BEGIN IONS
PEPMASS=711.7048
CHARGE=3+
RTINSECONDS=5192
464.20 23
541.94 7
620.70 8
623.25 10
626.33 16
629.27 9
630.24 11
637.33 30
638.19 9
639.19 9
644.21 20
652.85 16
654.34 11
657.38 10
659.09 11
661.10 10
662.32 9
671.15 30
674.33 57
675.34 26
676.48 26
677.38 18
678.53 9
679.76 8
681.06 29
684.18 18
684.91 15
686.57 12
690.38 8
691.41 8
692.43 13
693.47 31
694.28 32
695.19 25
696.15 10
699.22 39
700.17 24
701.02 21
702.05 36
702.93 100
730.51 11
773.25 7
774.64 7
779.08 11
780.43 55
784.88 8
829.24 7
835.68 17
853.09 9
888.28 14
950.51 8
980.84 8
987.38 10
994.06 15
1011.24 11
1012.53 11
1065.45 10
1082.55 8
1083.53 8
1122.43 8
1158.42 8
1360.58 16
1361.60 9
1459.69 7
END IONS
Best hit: WAGGEVLNALAYDVPIPGYK
Confidence: 90%
Calculated mass: 2132.0942 Da | Share of listed intensity explained: 30% | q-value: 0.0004 | Precursor neutral mass: 2132.093 Da | Residues whose order the peaks leave open: W1-N8, A9-L10, P17-Y19
Peak identities: {"464.20": "y4", "674.33": "y6", "773.25": "y7", "888.28": "y8", "1122.43": "y10", "654.34": "y12++", "1082.55": "b11", "541.94": "b11++", "623.25": "b12++", "1360.58": "b13", "681.06": "b13++", "1459.69": "b14", "730.51": "b14++", "779.08": "b15++", "835.68": "b16++", "994.06": "b19++", "657.38": "y6-NH3", "702.05": "y13-H2O++", "675.34": "y6 13C", "1361.60": "b13 13C"}

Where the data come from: The digestion used trypsin. Tandem mass spectra were obtained by CID. Fragment tolerance: 0.5 m/z.